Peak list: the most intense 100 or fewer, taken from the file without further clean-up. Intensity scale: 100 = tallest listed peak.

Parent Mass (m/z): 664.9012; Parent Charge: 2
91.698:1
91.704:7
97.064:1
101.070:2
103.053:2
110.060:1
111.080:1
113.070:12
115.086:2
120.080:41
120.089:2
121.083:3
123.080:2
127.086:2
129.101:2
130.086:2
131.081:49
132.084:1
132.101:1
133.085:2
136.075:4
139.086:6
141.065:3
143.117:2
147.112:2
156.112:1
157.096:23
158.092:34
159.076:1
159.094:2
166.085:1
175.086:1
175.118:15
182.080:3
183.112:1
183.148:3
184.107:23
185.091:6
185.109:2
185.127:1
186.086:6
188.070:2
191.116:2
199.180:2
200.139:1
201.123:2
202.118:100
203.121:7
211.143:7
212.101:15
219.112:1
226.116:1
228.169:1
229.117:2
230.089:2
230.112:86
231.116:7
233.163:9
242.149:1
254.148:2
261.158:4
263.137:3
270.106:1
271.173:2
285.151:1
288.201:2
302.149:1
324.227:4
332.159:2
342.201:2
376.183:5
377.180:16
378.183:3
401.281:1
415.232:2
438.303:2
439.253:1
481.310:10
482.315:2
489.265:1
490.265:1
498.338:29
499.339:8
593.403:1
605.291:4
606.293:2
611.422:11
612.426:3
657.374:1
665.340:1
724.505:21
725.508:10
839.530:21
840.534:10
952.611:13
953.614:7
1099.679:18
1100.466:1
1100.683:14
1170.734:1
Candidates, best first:
  [+57.0215]-TAFLDLLPLIR: 90%
PTMs: carbamidomethylation on the N-terminus
Calculated monoisotopic mass: 1327.7864 Da
Precursor mass error: +1.1 ppm
Share of listed intensity explained: 79%
Bonds covered: 10 of 10
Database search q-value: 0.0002
Order not fixed by the main ion series: none
Peak assignments: 202.118 = a2 | 230.112 = b2 | 131.081 = a1 | 120.080 = imm. F | 158.092 = y1-NH3 | 498.338 = y4 | 839.530 = y7 | 724.505 = y6 | 1099.679 = y9 | 377.180 = b3 | 212.101 = b2-H2O | 175.118 = y1 | 1100.683 = y9 isotope | 952.611 = y8 | 611.422 = y5 | 840.534 = y7 isotope | 481.310 = y4-NH3 | 725.508 = y6 isotope | 233.163 = int(FL-CO) | 499.339 = y4 isotope | 203.121 = a2 isotope | 211.143 = int(LP) | 231.116 = b2 isotope | 953.614 = y8 isotope | 376.183 = int(FLD) | 605.291 = b5 | 324.227 = int(LLP) | 261.158 = int(FL) | 183.148 = int(LP-CO) | 612.426 = y5 isotope | 121.083 = imm. F isotope | 378.183 = b3 isotope | 288.201 = y2 | 201.123 = int(LD-CO) | 159.094 = y1-NH3 isotope | 191.116 = int(AF-CO) | 482.315 = y4-NH3 isotope | 229.117 = int(LD) | 271.173 = y2-NH3 | 342.201 = int(LDL) | 606.293 = b5 isotope | 132.084 = a1 isotope | 159.076 = b1 | 489.265 = int(FLDL) | 439.253 = int(DLLP) | 401.281 = y3 | 219.112 = int(AF)

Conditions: Enzyme: trypsin. Fragmentation technique: HCD.